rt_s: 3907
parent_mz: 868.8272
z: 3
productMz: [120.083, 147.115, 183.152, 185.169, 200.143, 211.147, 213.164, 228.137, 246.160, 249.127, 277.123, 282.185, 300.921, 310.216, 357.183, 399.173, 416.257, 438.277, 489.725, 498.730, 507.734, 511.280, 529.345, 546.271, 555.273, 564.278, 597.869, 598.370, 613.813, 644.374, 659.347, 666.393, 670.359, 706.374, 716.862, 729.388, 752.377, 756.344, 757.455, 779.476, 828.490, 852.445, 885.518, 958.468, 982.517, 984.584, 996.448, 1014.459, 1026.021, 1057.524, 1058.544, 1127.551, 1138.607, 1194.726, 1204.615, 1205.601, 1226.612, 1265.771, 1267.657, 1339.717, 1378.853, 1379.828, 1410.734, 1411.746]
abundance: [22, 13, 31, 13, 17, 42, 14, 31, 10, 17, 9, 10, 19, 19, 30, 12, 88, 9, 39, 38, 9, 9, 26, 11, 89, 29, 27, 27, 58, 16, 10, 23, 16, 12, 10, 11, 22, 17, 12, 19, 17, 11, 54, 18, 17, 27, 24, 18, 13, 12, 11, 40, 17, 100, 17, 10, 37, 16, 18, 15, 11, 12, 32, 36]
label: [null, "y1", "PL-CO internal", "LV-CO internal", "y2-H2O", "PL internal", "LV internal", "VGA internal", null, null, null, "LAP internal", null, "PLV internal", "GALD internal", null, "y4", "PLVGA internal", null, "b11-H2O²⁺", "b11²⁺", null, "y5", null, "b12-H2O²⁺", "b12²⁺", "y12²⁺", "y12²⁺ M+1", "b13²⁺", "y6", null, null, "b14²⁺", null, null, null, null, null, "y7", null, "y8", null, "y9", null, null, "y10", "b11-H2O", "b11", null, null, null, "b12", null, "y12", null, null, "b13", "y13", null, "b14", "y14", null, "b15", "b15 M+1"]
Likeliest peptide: HSTGGVGDTTTLVLAPLVGALDIPTAK
Confidence: probable, 90%
Alternatives: n/a
Mods: none; Elemental formula: C115H194N30O38; Mass error: +16.4 ppm; Residues the ladder does not order: H1-T11, P16-L17, P24-A26

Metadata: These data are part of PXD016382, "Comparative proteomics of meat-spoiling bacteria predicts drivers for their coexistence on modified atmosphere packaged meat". Experimental condition: material: bacterial cells; medium: meat simulation medium; time: exponential growth phase. The peptides come from proteins digested with trypsin. Spectra were recorded on Q Exactive HF-X using HCD fragmentation.